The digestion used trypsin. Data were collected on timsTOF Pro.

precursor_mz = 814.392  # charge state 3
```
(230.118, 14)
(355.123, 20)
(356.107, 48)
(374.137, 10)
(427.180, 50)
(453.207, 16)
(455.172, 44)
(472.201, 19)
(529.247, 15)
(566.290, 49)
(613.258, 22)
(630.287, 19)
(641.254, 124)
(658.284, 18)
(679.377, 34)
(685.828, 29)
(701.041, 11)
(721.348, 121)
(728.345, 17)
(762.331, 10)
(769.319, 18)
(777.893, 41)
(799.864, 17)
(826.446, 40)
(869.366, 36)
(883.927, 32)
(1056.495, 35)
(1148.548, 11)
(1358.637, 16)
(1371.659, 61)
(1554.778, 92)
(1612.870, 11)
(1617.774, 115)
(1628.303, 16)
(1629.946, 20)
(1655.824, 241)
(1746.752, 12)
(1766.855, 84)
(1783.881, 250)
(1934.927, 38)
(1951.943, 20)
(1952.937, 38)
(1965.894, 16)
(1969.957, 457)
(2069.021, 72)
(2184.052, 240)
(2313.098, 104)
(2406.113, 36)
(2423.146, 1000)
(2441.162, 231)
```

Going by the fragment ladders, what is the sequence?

The 3+ precursor ion, m/z 814.392, has neutral mass 2440.154 Da.

y series, reading in from the C-terminus, initial value water plus a proton (19.018):
y 453.207: +434.189 = residues left unassigned
y 566.290: +113.083 = L/I
y 679.377: +113.087 = L/I
y 826.446: +147.069 = F
y 1056.495: +230.049 = perhaps D + D
y 1554.778: +498.283 = residues left unassigned
y 1655.824: +101.046 = T
y 1783.881: +128.057 = Q
y 1969.957: +186.076 = W
y 2069.021: +99.064 = V
y 2184.052: +115.031 = D
y 2313.098: +129.046 = E
The last y ion falls 128.06 short of MH+, which corresponds to Q

b ions read from the N-terminal end; the starting point is a proton (1.007):
b 472.201: +471.194 = residues left unassigned
b 658.284: +186.083 = W

Result: QEDVWQT[gap 498.283][gap 230.049]FLL[gap 434.189], incomplete where a mass is shown. Leu and Ile weigh the same, so both are written L.

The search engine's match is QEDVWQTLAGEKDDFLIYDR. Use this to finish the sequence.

The gap of 498.283 is LAGEK, calculated 498.280.
The gap of 230.049 is DD, calculated 230.054.
The gap of 434.189 is YDR, calculated 434.191.
Whole peptide: calculated 2440.155 Da, measured 2440.154.

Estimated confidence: almost certain, 99%
Matched peaks:
355.123	b3-H2O
356.107	b3-NH3
453.207	y3
455.172	b4-NH3
472.201	b4
566.290	y4
630.287	a5
641.254	b5-NH3
658.284	b5
679.377	y5
685.828	y11^2+
721.348	y12^2+
769.319	b6-NH3
777.893	y13^2+
826.446	y6
869.366	b7-H2O
883.927	y15-NH3^2+
1056.495	y8
1148.548	y19-NH3^2+
1554.778	y13
1655.824	y14
1766.855	y15-NH3
1783.881	y15
1951.943	y16-H2O
1952.937	y16-NH3
1969.957	y16
2069.021	y17
2184.052	y18
2313.098	y19
2441.162	p